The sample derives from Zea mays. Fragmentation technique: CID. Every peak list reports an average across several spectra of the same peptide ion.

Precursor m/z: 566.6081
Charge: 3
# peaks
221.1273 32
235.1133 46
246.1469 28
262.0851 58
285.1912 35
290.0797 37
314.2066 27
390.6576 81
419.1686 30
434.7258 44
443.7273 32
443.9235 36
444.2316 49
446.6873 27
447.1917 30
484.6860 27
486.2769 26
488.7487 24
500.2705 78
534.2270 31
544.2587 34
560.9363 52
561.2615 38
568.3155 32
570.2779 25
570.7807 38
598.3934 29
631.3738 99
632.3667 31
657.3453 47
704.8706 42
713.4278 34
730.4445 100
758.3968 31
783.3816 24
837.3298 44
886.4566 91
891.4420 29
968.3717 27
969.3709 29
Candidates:
- C(+57.02)EPHQGAGMVGKITVN, high, 90%
Formula: C70H116N22O23S2 | Bonds covered: 6 of 15 | Order not shown by the fragments: C1-E2, P3-A7, G11-V15
Interpreted peaks: a2 = 262.09, VGK internal = 285.19, b2 = 290.08, ITV internal = 314.21, b7²⁺ = 390.66, b8²⁺ = 419.17, b9²⁺ = 484.69, b10²⁺ = 534.23, parent-NH3³⁺ = 560.94, parent-NH3³⁺ M+1 = 561.26, y6 = 631.37, y6 M+1 = 632.37, y14²⁺ = 704.87, y7 = 730.44, b15²⁺ = 783.38, b8 = 837.33, b9 = 968.37, b9 M+1 = 969.37